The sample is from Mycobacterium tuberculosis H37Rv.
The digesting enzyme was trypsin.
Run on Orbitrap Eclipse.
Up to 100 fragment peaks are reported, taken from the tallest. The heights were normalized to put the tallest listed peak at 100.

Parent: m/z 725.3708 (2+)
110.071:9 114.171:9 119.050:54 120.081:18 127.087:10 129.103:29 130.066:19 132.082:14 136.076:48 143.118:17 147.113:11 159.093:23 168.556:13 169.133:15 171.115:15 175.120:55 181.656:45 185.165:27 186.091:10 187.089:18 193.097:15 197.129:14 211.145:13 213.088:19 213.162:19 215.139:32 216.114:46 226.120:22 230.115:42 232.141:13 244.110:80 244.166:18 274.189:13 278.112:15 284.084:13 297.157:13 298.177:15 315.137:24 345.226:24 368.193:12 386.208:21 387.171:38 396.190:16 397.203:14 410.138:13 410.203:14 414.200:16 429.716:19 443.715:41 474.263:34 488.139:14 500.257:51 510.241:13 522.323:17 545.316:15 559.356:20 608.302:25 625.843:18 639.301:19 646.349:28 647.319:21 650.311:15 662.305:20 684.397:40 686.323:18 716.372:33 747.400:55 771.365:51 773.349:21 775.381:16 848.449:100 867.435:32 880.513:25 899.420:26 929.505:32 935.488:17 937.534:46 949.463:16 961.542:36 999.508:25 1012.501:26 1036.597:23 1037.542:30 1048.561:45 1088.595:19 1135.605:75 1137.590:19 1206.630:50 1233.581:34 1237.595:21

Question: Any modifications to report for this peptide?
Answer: The answer is no.

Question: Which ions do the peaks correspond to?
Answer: 175.120 = y1 +R, 232.141 = y2 +G, 345.226 = y3 +L, 474.263 = y4 +E, 646.349 = y6 +TA, 747.400 = y7 +T, 848.449 = y8 +T, 961.542 = y9 +L, 1048.561 = y10 +S, 1135.605 = y11 +S, 1206.630 = y12 +A, 244.110 = b2 +GW, 216.114 = a2, 716.372 = parent-H2O 2+, 159.093 = imm(W)

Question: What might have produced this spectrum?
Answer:
  GWASSLTTTAELGR - 0.99